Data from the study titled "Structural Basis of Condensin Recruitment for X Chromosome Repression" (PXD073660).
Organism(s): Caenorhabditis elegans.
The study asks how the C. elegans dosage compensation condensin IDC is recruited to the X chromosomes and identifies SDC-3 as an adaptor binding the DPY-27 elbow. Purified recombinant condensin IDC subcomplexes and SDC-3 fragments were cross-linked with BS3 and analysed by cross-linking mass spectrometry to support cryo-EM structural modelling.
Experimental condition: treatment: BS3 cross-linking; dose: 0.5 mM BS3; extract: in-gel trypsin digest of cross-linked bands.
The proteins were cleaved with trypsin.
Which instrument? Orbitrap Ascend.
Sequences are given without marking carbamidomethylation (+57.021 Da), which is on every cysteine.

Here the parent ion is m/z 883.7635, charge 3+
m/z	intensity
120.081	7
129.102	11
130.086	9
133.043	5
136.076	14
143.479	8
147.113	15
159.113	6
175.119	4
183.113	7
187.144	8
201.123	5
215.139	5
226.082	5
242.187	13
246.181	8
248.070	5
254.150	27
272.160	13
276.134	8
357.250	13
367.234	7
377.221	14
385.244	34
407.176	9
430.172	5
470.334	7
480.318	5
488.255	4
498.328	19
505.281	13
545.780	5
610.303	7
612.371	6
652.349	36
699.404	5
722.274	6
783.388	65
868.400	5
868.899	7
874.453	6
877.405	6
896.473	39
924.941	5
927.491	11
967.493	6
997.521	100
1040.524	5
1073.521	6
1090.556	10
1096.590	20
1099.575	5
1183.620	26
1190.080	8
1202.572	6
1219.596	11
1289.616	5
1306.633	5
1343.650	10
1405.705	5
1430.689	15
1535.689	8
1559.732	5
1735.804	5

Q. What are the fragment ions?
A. 997.521 y(8) | 783.388 y(6) | 896.473 y(7) | 652.349 y(5) | 385.244 b(4) | 254.150 b(3)-H2O | 1183.620 y(10) | 1096.590 y(9) | 498.328 b(5) | 147.113 y(1) | 1430.689 y(12) | 377.221 y(3) | 136.076 Imm-Y | 272.160 b(3) | 357.250 a(4) | 505.281 y(4) | 1219.596 b(12) | 129.102 y(1)-H2O | 927.491 b(10) | 1090.556 b(11) | 1343.650 y(11) | 407.176 int(MFQ) | 130.086 y(1)-NH3 | 1535.689 b(15)-H2O | 246.181 y(2) | 187.144 int(TI-CO) | 276.134 int(FQ) | 120.081 Imm-F | 470.334 a(5) | 367.234 b(4)-H2O | 183.113 b(2)-H2O | 612.371 b(6) | 1202.572 b(12)-NH3 | 1073.521 b(11)-NH3 | 699.404 b(7) | 1306.633 b(13) | 201.123 b(2) | 1559.732 y(13) | 1735.804 b(17)-H2O | 133.043 Imm-C(cam) | 248.070 int(SC) | 480.318 b(5)-H2O | 215.139 int(TI) | 488.255 y(4)-NH3

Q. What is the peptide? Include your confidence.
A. LSALINSGGNYESCSVTIMFQMVK, probability 99%

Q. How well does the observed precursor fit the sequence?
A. A theoretical m/z of 883.7622 puts the error at +1.4 ppm.